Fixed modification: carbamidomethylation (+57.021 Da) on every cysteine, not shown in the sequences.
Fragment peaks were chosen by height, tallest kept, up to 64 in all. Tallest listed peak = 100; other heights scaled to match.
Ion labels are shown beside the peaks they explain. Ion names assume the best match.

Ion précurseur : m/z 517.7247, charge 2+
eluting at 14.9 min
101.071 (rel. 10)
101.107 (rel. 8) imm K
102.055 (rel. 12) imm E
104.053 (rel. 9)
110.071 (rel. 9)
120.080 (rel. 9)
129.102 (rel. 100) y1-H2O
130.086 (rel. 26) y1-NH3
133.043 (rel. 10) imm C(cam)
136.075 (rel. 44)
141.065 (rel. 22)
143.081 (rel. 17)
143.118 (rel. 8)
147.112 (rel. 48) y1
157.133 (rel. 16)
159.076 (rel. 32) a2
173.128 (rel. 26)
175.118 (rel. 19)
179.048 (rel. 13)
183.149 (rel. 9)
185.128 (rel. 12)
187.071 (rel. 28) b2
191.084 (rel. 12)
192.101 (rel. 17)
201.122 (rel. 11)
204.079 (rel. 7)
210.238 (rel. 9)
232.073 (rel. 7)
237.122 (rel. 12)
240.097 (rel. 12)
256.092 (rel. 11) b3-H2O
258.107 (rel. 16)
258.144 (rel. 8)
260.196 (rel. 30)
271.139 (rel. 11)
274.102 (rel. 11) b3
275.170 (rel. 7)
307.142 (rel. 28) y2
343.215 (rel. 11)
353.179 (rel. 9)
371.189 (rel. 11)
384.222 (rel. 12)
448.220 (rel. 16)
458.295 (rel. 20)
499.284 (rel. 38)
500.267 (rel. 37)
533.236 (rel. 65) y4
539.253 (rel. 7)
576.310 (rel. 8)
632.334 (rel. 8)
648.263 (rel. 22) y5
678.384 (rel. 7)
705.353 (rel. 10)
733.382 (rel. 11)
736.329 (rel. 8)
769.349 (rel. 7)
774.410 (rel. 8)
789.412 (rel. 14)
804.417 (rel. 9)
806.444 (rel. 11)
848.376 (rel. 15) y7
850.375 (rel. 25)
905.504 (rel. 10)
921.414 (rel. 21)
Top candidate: GESIDPECK - 0.99
Modifications: only the fixed ones
Chemical formula: C41H67N11O18S
Precursor mass error: -3.6 ppm
Neutral mass: 1033.435 Da
Order taken from the database: G1-E2, P6-E7

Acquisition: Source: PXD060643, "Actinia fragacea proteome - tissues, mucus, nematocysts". The sample comes from Actinia fragacea. Sample details: extract: SDT buffer protein extract, trypsin digest. Digestion enzyme: trypsin. Acquisition details: instrument Q Exactive HF, fragmentation HCD.